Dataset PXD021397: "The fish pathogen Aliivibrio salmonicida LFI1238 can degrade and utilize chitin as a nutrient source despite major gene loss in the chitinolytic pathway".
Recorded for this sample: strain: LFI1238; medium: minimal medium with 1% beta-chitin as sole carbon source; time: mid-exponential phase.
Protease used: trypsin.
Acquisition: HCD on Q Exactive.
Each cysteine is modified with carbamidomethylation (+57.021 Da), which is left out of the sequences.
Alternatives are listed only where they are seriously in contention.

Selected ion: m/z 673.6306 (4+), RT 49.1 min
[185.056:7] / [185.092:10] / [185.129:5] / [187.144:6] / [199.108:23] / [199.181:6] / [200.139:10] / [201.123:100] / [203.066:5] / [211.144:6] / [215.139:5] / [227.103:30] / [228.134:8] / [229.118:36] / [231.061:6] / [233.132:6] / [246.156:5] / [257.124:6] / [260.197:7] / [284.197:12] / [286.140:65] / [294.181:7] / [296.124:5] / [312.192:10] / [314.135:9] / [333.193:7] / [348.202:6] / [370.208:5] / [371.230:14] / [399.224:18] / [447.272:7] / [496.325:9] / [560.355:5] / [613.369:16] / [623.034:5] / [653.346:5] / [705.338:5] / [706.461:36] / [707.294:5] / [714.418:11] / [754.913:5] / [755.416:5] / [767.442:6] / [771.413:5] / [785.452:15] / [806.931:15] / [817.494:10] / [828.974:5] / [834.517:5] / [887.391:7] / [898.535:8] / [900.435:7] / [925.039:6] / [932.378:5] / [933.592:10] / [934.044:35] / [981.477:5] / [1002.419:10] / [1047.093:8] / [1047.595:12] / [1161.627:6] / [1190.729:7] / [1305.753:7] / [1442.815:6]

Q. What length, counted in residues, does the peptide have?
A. Residue count: 25.

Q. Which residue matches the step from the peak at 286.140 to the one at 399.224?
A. A residue mass of 113.084, that of leucine or isoleucine (L/I), matches the observed gap of 113.084.

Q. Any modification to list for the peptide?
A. No, none to report.

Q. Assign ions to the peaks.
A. y2+ +LK (260.197); y4+ +HV (496.325); y6+ +PL (706.461); y7+ +Q (834.517); y8+ +V (933.592); y11+ +GTV (1190.729); y12+ +D (1305.753); y13+ +H (1442.815); y15++ +TL (828.974); y17++ +PL (934.044); y17+++ (623.034); y19++ +PE (1047.093); b2+ +DI (229.118); b3+ +G (286.140); b4+ +L (399.224); y7-NH3+ (817.494); y17-H2O++ (925.039); a2+ (201.123); a4+ (371.230); internal-SP (185.092); internal-LT-CO (187.144); internal-PE-CO (199.108); internal-VQ-CO (200.139); internal-PL (211.144); internal-LT (215.139); internal-PE (227.103); internal-VQ (228.134); internal-IGL (284.197); internal-PLT-H2O (294.181); internal-SPE-H2O (296.124); internal-PLT (312.192); internal-SPE (314.135); internal-PLH (348.202); internal-PLHV (447.272); internal-PLHVL (560.355); y19++ M+1 (1047.595)

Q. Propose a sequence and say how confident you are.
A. DIGLLSPEPLTLHDGTVVQPLHVLK, 99%
Probably co-isolated: KTIAAIEAGDKEAATAALAIATPLLDR [z=4] - y5+ (613.369); y6+ (714.418); y7+ (785.452); y8+ (898.535)